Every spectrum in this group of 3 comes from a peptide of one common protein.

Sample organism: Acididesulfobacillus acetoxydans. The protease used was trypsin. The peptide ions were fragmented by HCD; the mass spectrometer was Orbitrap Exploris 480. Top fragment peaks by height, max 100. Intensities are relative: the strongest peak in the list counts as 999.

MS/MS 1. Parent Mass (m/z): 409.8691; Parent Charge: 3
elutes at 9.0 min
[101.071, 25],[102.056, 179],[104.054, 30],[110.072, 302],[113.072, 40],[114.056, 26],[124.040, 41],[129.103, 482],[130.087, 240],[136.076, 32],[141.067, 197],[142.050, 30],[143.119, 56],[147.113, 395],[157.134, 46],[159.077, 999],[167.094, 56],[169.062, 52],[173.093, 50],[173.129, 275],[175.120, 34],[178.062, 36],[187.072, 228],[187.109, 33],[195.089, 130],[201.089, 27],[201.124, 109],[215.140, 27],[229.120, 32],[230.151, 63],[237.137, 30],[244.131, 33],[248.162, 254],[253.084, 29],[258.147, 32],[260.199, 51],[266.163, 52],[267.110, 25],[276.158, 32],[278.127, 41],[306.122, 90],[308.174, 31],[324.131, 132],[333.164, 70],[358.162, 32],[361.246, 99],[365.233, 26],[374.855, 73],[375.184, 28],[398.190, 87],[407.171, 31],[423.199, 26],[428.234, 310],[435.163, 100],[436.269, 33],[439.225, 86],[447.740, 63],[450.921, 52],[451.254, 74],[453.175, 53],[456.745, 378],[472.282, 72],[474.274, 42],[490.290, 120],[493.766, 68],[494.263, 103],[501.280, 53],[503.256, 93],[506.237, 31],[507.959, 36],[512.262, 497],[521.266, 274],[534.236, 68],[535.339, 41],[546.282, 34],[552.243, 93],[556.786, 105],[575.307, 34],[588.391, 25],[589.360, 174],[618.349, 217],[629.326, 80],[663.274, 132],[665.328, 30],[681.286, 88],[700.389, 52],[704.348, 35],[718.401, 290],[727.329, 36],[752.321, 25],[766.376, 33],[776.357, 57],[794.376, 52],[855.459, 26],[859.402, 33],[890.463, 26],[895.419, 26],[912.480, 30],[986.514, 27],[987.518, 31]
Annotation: Imm-E (102.056), Imm-H (110.072), y(1)-H2O (129.103), y(1)-NH3 (130.087), y(1) (147.113), a(2) (159.077), internal GH-CO (167.094), b(2)-H2O (169.062), internal AE-CO (173.093), b(2) (187.072), internal GH (195.089), internal AE (201.089), internal EV-CO (201.124), internal LT (215.140), internal EV (229.120), y(2)-H2O (230.151), y(4)-NH3++ (237.137), y(2) (248.162), internal HE (267.110), internal EGH-H2O (306.122), internal EGH (324.131), internal EVE (358.162), y(3) (361.246), internal GHEV (423.199), y(7)++ (428.234), y(8)-H2O++ (447.740), internal EGHE (453.175), y(8)++ (456.745), y(4)-H2O (472.282), y(4) (490.290), y(9)-H2O++ (512.262), y(9)++ (521.266), y(10)++ (556.786), y(5) (589.360), y(6)-H2O (700.389), y(6) (718.401), y(7) (855.459), y(8) (912.480)
Best match: DAEGHEVELTK
Reliability: 0.99

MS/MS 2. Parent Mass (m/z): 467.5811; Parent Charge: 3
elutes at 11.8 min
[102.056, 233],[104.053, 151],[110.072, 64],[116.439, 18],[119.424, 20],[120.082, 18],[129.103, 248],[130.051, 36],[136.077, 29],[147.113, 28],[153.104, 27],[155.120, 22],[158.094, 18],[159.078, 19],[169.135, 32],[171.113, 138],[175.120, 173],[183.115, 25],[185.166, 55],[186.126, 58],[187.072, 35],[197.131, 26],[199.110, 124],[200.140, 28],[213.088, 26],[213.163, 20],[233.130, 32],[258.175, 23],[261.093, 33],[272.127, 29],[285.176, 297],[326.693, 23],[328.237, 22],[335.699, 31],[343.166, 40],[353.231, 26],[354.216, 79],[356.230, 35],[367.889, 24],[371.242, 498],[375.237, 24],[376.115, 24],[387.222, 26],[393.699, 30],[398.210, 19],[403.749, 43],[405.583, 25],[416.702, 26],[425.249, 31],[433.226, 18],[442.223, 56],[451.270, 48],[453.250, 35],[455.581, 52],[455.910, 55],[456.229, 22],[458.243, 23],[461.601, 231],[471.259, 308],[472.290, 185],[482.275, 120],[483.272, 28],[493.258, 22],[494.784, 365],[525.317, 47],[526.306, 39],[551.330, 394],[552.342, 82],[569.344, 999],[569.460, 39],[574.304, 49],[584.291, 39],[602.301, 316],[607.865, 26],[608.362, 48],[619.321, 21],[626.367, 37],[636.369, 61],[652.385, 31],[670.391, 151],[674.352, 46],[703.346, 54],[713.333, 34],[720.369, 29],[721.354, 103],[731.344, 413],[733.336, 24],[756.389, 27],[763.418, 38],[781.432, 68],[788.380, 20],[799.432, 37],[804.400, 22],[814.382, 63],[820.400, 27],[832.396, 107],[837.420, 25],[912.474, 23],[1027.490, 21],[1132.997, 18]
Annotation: Imm-E (102.056), Imm-M (104.053), b(3)-H2O++ (120.082), y(1)-NH3 (158.094), internal PV-CO (169.135), internal TP-CO (171.113), y(1) (175.120), b(2)-NH3 (183.115), y(3)++ (186.126), internal PV (197.131), internal TP (199.110), b(2) (200.140), internal ME (261.093), internal GVD (272.127), y(5)++ (285.176), y(6)-H2O++ (326.693), a(4) (328.237), y(6)++ (335.699), internal AGVD (343.166), y(3)-H2O (353.231), y(3)-NH3 (354.216), b(4) (356.230), y(3) (371.242), b(8)++ (416.702), b(5)-H2O (453.250), b(5) (471.259), y(4) (472.290), y(5)-H2O (551.330), y(5) (569.344), a(6) (574.304), b(6)-H2O (584.291), b(6) (602.301), y(6)-H2O (652.385), y(6) (670.391), a(7) (703.346), b(7)-H2O (713.333), b(7) (731.344), y(7)-H2O (781.432), y(7) (799.432), a(8) (804.400), b(8)-H2O (814.382), b(8) (832.396), y(8)-H2O (912.474), y(9)-H2O (1027.490)
Best match: KAGVDMETPTPVR
Reliability: 0.99

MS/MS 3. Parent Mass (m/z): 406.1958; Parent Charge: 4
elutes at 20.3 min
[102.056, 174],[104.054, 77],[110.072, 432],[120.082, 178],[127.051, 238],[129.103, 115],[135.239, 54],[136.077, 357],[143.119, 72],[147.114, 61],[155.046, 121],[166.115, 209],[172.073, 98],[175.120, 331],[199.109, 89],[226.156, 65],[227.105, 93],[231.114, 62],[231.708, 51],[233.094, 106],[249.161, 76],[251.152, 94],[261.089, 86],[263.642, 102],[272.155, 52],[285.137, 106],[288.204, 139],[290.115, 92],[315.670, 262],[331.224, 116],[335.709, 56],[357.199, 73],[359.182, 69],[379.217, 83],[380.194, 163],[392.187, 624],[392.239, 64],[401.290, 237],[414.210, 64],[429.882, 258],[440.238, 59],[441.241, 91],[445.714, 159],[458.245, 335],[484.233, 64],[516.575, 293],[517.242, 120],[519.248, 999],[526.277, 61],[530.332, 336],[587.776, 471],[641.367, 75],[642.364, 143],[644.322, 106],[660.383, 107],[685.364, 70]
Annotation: Imm-E (102.056), Imm-M (104.054), Imm-H (110.072), Imm-F (120.082), Imm-Y (136.077), b(2)-NH3 (155.046), y(2)++ (166.115), b(2) (172.073), y(1) (175.120), internal LH (251.152), y(4)-NH3++ (263.642), y(4)++ (272.155), internal HF (285.137), y(5)++ (315.670), y(2) (331.224), y(6)++ (380.194), y(9)+++ (392.187), y(10)+++ (429.882), y(7)++ (445.714), y(11)+++ (484.233), y(8)++ (519.248), y(4)-NH3 (526.277), y(9)++ (587.776), y(10)++ (644.322)
Best match: GNYLHFMESPDRR
Reliability: 0.99
Further peaks fit a co-eluting peptide: KPMTPEELLR, 3+, precursor 405.23. Ions: b(2) (226.156), y(2) (288.204), b(3) (357.199), y(3) (401.290), b(4) (458.245), y(4) (530.332)

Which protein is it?
Oligopeptidase F (DEACI_1797, A0A8S0WN92).

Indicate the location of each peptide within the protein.
DAEGHEVELTK (189-199), GNYLHFMESPDRR (200-212), KAGVDMETPTPVR (569-581).

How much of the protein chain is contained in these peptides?
Of 603 residues, they cover 37 (6%).